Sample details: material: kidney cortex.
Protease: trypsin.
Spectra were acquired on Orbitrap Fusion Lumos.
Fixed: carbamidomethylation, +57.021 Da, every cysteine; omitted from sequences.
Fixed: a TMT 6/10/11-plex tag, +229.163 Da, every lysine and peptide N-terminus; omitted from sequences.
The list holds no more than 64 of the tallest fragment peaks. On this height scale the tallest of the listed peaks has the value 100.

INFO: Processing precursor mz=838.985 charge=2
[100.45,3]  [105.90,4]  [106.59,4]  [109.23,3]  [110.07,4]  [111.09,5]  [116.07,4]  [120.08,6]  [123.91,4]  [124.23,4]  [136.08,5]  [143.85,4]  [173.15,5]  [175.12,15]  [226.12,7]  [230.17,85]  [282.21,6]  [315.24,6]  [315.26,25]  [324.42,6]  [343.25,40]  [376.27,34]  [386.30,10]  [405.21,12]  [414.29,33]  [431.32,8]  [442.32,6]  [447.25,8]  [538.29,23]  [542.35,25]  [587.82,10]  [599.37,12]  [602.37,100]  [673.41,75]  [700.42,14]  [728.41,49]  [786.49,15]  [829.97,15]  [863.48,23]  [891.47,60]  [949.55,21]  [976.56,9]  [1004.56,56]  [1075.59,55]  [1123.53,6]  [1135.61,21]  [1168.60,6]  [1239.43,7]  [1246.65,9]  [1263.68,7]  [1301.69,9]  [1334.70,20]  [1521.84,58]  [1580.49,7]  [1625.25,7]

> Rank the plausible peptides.
LAQGEYIAPEK (confidence 0.99)

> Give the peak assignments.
[(602.37, "y3"), (230.17, "whole tag"), (673.41, "y4"), (891.47, "b6"), (1004.56, "b7"), (1075.59, "b8"), (728.41, "b5"), (343.25, "b1"), (376.27, "y1"), (414.29, "b2"), (542.35, "b3"), (315.26, "a1"), (863.48, "a6"), (1135.61, "y8"), (949.55, "y6"), (1334.70, "y10"), (829.97, "p-H2O++"), (786.49, "y5"), (700.42, "a5"), (599.37, "b4"), (386.30, "a2"), (1246.65, "y9-NH3"), (976.56, "a7"), (1301.69, "b10"), (1263.68, "y9"), (136.08, "imm. Y")]

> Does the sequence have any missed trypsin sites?
None were missed.

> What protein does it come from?
Long-chain-fatty-acid--CoA ligase (ACSL5, A0ABI7W132), residues 600 to 610; number of other genes with the same peptide: 2.

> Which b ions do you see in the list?
b1, b2, b3, b4, b5, b6, b7, b8 and b10.